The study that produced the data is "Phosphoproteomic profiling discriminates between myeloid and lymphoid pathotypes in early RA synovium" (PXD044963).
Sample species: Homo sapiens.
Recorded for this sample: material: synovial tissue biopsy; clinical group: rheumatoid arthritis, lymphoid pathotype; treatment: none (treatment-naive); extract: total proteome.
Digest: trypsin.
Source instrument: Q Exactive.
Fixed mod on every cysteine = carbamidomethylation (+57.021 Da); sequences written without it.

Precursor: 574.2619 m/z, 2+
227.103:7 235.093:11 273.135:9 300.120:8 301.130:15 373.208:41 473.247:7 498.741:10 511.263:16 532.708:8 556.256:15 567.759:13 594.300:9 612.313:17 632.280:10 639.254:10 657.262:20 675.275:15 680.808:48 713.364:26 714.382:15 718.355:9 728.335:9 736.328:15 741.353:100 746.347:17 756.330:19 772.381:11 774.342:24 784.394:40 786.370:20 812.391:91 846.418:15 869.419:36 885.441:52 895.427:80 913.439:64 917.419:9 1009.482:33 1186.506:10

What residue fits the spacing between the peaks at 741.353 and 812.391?
For a gap of 71.038, the match is alanine (A), with residue mass 71.037.

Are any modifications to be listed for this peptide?
No, nothing to report.

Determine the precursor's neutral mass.
It is 1146.509 Da, since (m/z − 1.00728) × 2 gives that value.

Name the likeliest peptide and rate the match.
{"RGPAETEATTD": "99%"}

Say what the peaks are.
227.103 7 n/a
235.093 11 y2
273.135 9 n/a
300.120 8 n/a
301.130 15 n/a
373.208 41 n/a
473.247 7 n/a
498.741 10 b10-H2O^2
511.263 16 b5
532.708 8 n/a
556.256 15 n/a
567.759 13 n/a
594.300 9 b6-H2O
612.313 17 b6
632.280 10 n/a
639.254 10 n/a
657.262 20 n/a
675.275 15 n/a
680.808 48 n/a
713.364 26 a7
714.382 15 n/a
718.355 9 n/a
728.335 9 n/a
736.328 15 n/a
741.353 100 b7
746.347 17 n/a
756.330 19 n/a
772.381 11 n/a
774.342 24 n/a
784.394 40 a8
786.370 20 n/a
812.391 91 b8
846.418 15 n/a
869.419 36 n/a
885.441 52 a9
895.427 80 b9-H2O
913.439 64 b9
917.419 9 n/a
1009.482 33 n/a
1186.506 10 n/a